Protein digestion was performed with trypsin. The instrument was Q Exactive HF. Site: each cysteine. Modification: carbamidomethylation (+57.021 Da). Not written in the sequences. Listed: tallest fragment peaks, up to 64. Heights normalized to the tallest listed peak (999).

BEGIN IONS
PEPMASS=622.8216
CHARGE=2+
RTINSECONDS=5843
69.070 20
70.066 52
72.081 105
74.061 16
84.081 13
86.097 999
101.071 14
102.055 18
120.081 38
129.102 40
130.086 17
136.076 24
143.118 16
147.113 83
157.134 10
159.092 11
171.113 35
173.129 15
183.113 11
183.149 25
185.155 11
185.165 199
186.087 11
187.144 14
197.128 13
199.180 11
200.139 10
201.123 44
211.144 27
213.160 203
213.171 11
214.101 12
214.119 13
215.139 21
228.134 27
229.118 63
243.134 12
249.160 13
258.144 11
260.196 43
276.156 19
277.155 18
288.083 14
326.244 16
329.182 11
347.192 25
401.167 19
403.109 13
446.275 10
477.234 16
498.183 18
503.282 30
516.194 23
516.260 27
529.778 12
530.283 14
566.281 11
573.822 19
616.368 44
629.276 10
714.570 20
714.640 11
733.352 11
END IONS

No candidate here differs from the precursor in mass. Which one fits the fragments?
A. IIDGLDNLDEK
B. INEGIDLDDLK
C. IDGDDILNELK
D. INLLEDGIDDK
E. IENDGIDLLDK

Answer C: IDGDDILNELK.

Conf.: 0.99
What each peak is: y1 (147.113) | y2 (260.196) | y4 (503.282) | y5 (616.368) | y10++ (566.281) | b2 (229.118) | b4 (401.167) | b5 (516.194) | b6 (629.276) | y1-H2O (129.102) | y1-NH3 (130.086) | b5-H2O (498.183) | a2 (201.123) | a3 (258.144) | internal-LN-CO (200.139) | internal-EL-CO (215.139) | internal-LN (228.134) | internal-EL (243.134) | internal-DGD (288.083) | internal-DGDD (403.109) | immonium K-NH3 (84.081) | immonium L/I (86.097) | immonium E (102.055)